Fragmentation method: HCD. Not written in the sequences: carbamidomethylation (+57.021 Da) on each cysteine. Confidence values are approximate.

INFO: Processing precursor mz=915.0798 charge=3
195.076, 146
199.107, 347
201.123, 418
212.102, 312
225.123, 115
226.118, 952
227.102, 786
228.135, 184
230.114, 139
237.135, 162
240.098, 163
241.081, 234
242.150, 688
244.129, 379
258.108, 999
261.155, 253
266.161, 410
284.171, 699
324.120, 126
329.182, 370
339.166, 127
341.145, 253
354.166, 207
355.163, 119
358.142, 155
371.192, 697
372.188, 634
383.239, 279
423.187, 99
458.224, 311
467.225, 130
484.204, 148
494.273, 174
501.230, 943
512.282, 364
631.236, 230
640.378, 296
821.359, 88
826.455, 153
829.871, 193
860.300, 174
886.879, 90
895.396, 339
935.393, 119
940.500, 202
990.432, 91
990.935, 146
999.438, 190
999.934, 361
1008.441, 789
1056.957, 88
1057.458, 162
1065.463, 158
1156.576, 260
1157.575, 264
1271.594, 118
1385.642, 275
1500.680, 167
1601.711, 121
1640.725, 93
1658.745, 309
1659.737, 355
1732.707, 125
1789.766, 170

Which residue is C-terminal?
Lysine, K.

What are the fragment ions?
284.17	y_2 +HK
383.24	y_3 +V
512.28	y_4 +E
640.38	y_5 +K
826.46	y_6 +W
940.50	y_7 +N
1156.58	y_9 +SE
1271.59	y_10 +D
1385.64	y_11 +N
1500.68	y_12 +D
1601.71	y_13 +T
1658.75	y_14 +G
829.87	y_14(2+)
1789.77	y_15 +M
895.40	y_15(2+)
1008.44	y_17(2+) +PE
1065.46	y_18(2+) +N
244.13	b_2 +[Carbamyl]-SL
372.19	b_3 +Q
501.23	b_4 +E
266.16	y_2-H2O
494.27	y_4-H2O
1640.73	y_14-H2O
821.36	y_14-NH3(2+)
886.88	y_15-NH3(2+)
999.44	y_17-H2O(2+)
999.93	y_17-NH3(2+)
1056.96	y_18-NH3(2+)
226.12	b_2-H2O
355.16	b_3-NH3
484.20	b_4-NH3
199.11	internal PE-CO
212.10	internal NP
227.10	internal PE
228.14	internal LN
230.11	internal QE-CO
237.14	internal VH
240.10	internal QE-H2O
242.15	internal LQ
258.11	internal QE
341.15	internal NPE
358.14	internal PEM
371.19	internal LQE
631.24	internal PEMGTD
1057.46	y_18-NH3(2+) iso1
1157.58	y_9 iso1
1659.74	y_14 iso1

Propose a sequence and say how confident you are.
[Carbamyl]-SLQELNPEMGTDNDSENWKEVHK
Conf.: 99%
Lower-ranked matches: none

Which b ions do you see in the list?
b2, b3 and b4.

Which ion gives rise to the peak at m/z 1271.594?
The ion y_10 accounts for m/z 1271.594: the last 10 residues (DSENWKEVHK), charge 1+.

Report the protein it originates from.
L-lactate dehydrogenase B chain (LDHB, P07195), residues 211 to 233.

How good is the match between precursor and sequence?
theoretical_mz=915.0803; error=-0.6 ppm.